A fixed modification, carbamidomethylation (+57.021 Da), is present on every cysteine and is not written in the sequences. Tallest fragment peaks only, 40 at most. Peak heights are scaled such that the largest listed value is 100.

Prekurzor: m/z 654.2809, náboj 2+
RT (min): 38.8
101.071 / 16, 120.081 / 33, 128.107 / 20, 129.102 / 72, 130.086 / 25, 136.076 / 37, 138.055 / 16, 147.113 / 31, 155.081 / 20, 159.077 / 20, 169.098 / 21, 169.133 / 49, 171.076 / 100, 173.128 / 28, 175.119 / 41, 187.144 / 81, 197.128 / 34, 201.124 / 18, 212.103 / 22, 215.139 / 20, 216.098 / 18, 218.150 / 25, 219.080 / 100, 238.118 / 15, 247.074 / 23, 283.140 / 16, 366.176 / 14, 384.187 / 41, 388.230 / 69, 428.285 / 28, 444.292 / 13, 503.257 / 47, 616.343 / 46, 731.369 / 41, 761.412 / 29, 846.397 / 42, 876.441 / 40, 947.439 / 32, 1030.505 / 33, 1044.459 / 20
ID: DMNTDDLDAAAR - tentative, 50%; else DMNTDDIDAAAR - tentative, 50%
The sequence fits with Ile and with Leu.
Precursor neutral mass: 1306.547 Da
Peak annotations, assuming the first:
101.071 / 16 ?, 120.081 / 33 ?, 128.107 / 20 ?, 129.102 / 72 ?, 130.086 / 25 ?, 136.076 / 37 ?, 138.055 / 16 ?, 147.113 / 31 ?, 155.081 / 20 ?, 159.077 / 20 ?, 169.098 / 21 ?, 169.133 / 49 ?, 171.076 / 100 ?, 173.128 / 28 ?, 175.119 / 41 y1, 187.144 / 81 ?, 197.128 / 34 ?, 201.124 / 18 ?, 212.103 / 22 ?, 215.139 / 20 ?, 216.098 / 18 ?, 218.150 / 25 ?, 219.080 / 100 a2, 238.118 / 15 ?, 247.074 / 23 b2, 283.140 / 16 ?, 366.176 / 14 ?, 384.187 / 41 ?, 388.230 / 69 y4, 428.285 / 28 ?, 444.292 / 13 ?, 503.257 / 47 y5, 616.343 / 46 y6, 731.369 / 41 y7, 761.412 / 29 ?, 846.397 / 42 y8, 876.441 / 40 ?, 947.439 / 32 y9, 1030.505 / 33 ?, 1044.459 / 20 y10-17

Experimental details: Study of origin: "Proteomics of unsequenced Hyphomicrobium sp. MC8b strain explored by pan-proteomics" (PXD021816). Derived from Hyphomicrobium sp. MC8b. Differential label-free shotgun proteomics of the unsequenced dichloromethane-degrading bacterium Hyphomicrobium sp. MC8b grown with dichloromethane or methanol as sole carbon source (five biological replicates each in the study), searched against a pan-proteome database of 13 Hyphomicrobium genomes. The aim was to identify proteins needed for dichloromethane degradation, notably the DcmA dehalogenase. Recorded for this sample: strain: MC8b; material: cells; medium: mineral minimal medium; time: exponential phase; genome: PRJEB40967. Proteins were digested with trypsin. Measurements were performed with Q Exactive HF as the instrument.